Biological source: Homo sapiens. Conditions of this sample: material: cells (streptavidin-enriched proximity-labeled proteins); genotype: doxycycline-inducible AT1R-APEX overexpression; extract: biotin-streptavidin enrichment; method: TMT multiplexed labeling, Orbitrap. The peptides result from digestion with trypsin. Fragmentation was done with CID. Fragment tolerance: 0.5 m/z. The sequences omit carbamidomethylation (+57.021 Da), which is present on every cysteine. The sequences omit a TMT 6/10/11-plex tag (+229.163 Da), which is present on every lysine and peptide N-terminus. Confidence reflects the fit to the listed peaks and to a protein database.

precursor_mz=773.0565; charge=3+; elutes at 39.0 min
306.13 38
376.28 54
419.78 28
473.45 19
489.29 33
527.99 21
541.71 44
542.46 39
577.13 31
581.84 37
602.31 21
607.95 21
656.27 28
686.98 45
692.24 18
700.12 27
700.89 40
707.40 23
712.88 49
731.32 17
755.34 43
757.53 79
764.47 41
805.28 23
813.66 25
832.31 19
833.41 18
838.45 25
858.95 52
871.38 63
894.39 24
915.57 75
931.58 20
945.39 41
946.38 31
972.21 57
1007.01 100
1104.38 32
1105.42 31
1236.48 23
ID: ETPQFLHMGEIIDGVDMR
Estimated confidence: secure, 99%
Other possibilities: none in contention
Modified residues: only the fixed ones; Calculated mass: 2316.1445 Da; Precursor mass error: +1.4 ppm; From protein: Cell surface hyaluronidase CEMIP2 (CEMIP2, Q9UHN6); Position in protein: 465-482; Organism: Homo sapiens; Order not shown by the fragments: E1-F5, G9-E10, G14-D16, M17-R18
Assignments: y2 (306.13), b6++ (473.45), b7++ (541.71), y5 (577.13), y12++ (686.98), y6 (692.24), b10++ (700.12), y7 (805.28), b12++ (813.66), b5 (832.31), b13++ (871.38), b6 (945.39), b6 iso1 (946.38), y10 (1104.38)